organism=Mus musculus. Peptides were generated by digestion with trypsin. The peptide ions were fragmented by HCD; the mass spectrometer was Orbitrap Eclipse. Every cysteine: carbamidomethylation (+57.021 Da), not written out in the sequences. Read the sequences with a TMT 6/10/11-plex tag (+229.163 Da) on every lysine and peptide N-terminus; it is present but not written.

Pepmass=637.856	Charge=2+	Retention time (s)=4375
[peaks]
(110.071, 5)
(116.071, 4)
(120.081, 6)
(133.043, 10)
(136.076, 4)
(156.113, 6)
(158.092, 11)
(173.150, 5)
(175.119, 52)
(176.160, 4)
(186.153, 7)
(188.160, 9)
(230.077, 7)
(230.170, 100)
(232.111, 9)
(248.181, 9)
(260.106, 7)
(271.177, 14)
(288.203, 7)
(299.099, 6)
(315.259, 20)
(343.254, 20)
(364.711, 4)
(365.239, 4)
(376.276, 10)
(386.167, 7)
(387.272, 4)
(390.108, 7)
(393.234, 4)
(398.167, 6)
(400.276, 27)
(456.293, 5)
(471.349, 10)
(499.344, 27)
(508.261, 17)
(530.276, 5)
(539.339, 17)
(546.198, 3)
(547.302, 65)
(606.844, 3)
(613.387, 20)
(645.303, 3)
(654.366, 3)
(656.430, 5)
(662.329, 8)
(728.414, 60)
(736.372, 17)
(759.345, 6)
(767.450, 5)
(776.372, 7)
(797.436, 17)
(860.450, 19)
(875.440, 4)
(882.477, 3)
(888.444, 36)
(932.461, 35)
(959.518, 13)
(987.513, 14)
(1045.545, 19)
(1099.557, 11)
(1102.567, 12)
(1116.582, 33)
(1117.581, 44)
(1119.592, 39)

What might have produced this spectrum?
#1 LGVNDCVLR - 0.99

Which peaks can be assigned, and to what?
133.043 imm C(cam), 158.092 y1-NH3, 175.119 y1, 230.077 int(ND), 230.170 tag ion, 232.111 int(CV-CO), 260.106 int(CV), 271.177 y2-NH3, 288.203 y2, 315.259 a1, 343.254 b1, 386.167 int(GVND), 387.272 y3, 390.108 int(NDC), 400.276 b2, 471.349 a3, 499.344 b3, 530.276 y4-NH3, 547.302 y4, 613.387 b4, 645.303 y5-NH3, 662.329 y5, 728.414 b5, 759.345 y6-NH3, 776.372 y6, 860.450 a6, 875.440 y7, 888.444 b6, 932.461 y8, 959.518 a7, 987.513 b7

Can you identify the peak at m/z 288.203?
The peak at m/z 288.203 comes from y2, that is, the last 2 residues (LR), charge 1+.

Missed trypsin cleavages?
No missed sites.